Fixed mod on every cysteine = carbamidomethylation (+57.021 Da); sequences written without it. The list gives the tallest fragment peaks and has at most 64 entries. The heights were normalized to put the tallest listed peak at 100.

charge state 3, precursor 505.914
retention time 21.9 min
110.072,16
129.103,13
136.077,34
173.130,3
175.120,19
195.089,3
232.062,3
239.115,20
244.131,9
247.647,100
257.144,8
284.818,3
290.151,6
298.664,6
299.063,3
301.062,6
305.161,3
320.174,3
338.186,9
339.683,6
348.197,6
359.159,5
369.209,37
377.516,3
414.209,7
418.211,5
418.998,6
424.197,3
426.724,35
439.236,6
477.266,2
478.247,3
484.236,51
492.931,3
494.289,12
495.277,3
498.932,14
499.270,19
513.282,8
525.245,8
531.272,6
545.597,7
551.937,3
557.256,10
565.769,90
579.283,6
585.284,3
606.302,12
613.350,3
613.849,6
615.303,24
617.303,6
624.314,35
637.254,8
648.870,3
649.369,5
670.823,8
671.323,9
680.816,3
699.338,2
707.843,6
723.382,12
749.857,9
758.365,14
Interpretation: TGQVYDDKDYRR [confident, 99%]
Chemical formula: C64H98N20O23
Theoretical neutral mass: 1514.7114 Da
Matched intensity: 61%
Source protein: NADH dehydrogenase [ubiquinone] iron-sulfur protein 6, mitochondrial (NDUFS6, O75380)
Location: 42-53
Protein's organism: Homo sapiens
Order not shown by the fragments: G2-Q3, Y10-R11
What each peak is:
136.077,Y immonium
175.120,y1
244.131,internal-DK
247.647,y3++
305.161,y4++
320.174,internal-YR
359.159,internal-DDK
369.209,y5++
418.211,y6-NH3++
426.724,y6++
484.236,y7++
494.289,y3
557.256,y8-NH3++
565.769,y8++
606.302,y9-H2O++
615.303,y9++
670.823,y10-NH3++
671.323,y10-NH3++ iso1
707.843,y11++
758.365,precursor++

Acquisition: Organism(s): Homo sapiens. Fragmentation | HCD.